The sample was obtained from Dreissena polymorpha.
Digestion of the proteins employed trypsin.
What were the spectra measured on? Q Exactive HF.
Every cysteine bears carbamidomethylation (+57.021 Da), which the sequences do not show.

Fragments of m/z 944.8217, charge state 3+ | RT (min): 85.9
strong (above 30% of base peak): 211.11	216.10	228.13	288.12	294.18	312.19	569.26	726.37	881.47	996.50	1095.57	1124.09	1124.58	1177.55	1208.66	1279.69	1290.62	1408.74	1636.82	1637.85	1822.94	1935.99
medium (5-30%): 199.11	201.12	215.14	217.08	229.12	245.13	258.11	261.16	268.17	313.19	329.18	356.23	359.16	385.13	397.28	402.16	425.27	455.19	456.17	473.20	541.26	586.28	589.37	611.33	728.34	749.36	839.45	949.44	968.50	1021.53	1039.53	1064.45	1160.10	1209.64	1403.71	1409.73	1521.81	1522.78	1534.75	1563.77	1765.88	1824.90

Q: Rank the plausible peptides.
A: LNTDAAPTILGEDLEALVDYENSKLK (99%)

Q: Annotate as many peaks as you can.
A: 199.11 (int(PT)), 201.12 (int(DL-CO)), 211.11 (b2-NH3), 215.14 (int(TI)), 216.10 (int(NT)), 217.08 (int(TD)), 228.13 (b2), 229.12 (int(DL)), 258.11 (int(DAA)), 288.12 (int(TDA)), 294.18 (int(PTI-H2O)), 312.19 (int(PTI)), 329.18 (b3), 359.16 (int(TDAA)), 402.16 (int(NTDA)), 425.27 (int(PTIL)), 569.26 (b6-NH3), 586.28 (b6), 589.37 (y5), 881.47 (y7), 968.50 (y17^2+), 996.50 (y8), 1095.57 (y9), 1124.09 (y20^2+), 1208.66 (y10), 1279.69 (y11), 1408.74 (y12), 1521.81 (y13), 1636.82 (y14), 1765.88 (y15), 1935.99 (y17)

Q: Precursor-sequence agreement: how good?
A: With a calculated m/z of 944.8220, the error comes to -0.3 ppm.

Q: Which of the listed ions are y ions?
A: y5, y7, y8, y9, y10, y11, y12, y13, y14, y15, y17 and y20.